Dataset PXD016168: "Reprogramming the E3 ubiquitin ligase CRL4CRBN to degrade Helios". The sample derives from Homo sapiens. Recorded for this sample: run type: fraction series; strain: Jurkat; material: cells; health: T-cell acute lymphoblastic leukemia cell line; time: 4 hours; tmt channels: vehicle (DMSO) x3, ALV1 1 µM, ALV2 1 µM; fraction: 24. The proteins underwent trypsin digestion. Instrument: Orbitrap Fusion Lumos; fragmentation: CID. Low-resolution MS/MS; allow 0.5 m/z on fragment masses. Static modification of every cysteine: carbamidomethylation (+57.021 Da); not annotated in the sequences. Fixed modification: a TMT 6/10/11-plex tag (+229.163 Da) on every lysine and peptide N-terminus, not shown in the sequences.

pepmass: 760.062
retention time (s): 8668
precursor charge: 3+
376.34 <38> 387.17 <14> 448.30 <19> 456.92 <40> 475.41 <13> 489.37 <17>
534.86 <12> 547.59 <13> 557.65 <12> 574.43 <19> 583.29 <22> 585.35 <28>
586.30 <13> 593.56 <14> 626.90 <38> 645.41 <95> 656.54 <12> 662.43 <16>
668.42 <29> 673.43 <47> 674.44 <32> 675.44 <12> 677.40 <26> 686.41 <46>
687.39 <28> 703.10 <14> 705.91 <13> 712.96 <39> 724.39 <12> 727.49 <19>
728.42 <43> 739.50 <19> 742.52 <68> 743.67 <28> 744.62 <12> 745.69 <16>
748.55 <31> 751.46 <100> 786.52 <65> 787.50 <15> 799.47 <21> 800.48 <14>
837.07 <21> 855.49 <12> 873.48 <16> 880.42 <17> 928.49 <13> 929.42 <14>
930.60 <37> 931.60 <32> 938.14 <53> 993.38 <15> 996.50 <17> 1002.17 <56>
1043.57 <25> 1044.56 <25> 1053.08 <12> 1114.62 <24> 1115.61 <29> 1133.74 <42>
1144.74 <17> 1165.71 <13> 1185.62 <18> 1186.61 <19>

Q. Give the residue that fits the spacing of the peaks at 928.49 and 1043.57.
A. The observed gap, 115.08, agrees with the residue mass of aspartate (D), 115.03.

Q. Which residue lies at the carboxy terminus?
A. R, arginine.

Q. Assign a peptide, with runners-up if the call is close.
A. {"GSVTVLSGYAADEITHCIR": "99%"}

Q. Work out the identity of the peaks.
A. y3 at 448.30, b9^2 at 547.59, b4 at 574.43, y4 at 585.35, y4 iso1 at 586.30, y10^2 at 593.56, y5-18 at 668.42, b5 at 673.43, y5 at 686.41, b6 at 786.52, b6 iso1 at 787.50, y6 at 799.47, y6 iso1 at 800.48, b7 at 873.48, y7 at 928.49, b8 at 930.60, y8 at 1043.57, y9 at 1114.62, y10 at 1185.62

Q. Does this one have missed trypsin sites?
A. None were missed.